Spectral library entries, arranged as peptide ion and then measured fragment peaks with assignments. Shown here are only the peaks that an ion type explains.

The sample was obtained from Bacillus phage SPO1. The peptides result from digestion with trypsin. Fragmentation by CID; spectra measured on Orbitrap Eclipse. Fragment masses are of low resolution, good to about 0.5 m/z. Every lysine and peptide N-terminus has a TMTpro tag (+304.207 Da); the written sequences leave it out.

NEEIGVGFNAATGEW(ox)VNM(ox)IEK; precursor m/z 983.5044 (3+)
{451.17, 42} "y1"
{562.19, 12} "y2-H2O"
{580.20, 69} "y2"
{581.20, 19} "y2 13C"
{668.41, 40} "b10++"
{677.03, 13} "b3"
{693.10, 32} "y3"
{694.26, 15} "y3 13C"
{703.69, 16} "b11++"
{754.66, 13} "b12++"
{772.03, 24} "y10++ or b4-H2O"
{790.16, 37} "b4"
{791.20, 14} "b4 13C"
{840.12, 16} "y4"
{847.49, 19} "b14++"
{899.90, 12} "y13++"
{946.24, 51} "b6"
{947.38, 38} "b6 13C"
{954.25, 58} "y5"
{955.36, 27} "y5 13C"
{998.17, 22} "b16++"
{1002.28, 16} "y15++"
{1053.33, 12} "y6"
{1080.04, 18} "y17++"
{1128.82, 100} "b18++"
{1150.30, 13} "b8"
{1185.41, 46} "b19++"
{1249.89, 30} "b20++"
{1335.40, 12} "b10"
{1406.37, 22} "b11"
{1407.36, 21} "b11 13C"
{1507.39, 17} "b12"
{1508.41, 16} "b12 13C"
Probability correct: 85%